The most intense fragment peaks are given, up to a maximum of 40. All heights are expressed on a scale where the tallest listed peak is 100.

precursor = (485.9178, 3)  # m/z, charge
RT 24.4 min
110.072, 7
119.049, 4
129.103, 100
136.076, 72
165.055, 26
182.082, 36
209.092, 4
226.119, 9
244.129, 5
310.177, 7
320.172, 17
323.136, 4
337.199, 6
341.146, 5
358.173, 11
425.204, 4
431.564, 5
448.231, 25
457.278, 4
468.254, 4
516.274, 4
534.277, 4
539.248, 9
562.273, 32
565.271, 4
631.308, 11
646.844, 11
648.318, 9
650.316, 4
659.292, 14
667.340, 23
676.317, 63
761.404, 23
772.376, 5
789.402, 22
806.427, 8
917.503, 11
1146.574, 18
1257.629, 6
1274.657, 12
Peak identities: y1 +Y at 182.08, y2 +K at 310.18, y3 +D at 425.20, y4 +N at 539.25, y5 +K at 667.34, y10++ at 650.32, b2 +RY at 320.17, b3 +Q at 448.23, b4 +N at 562.27, b5 +N at 676.32, b6 +I at 789.40, b7 +K at 917.50, b8++ +N at 516.27, b9 +D at 1146.57, b10 +K at 1274.66, b5-NH3 at 659.29, b6-NH3 at 772.38, b9-NH3++ at 565.27, b10-NH3 at 1257.63, a4 at 534.28, a6 at 761.40, internal-DK at 244.13, internal-KND at 358.17, imm(Y) at 136.08
Top candidate: RYQNNIKNDKY, 0.99
Modifications: none; Calculated monoisotopic mass: 1454.7266 Da; Bonds covered: 10 of 10; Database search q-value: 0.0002; From protein: DNA primase small subunit (PRIM1, P49642); Observed mass: 1454.732 Da

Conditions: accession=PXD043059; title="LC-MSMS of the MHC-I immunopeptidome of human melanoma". Species: Homo sapiens. Digestion enzyme: none used. The instrument in this experiment was orbitrap.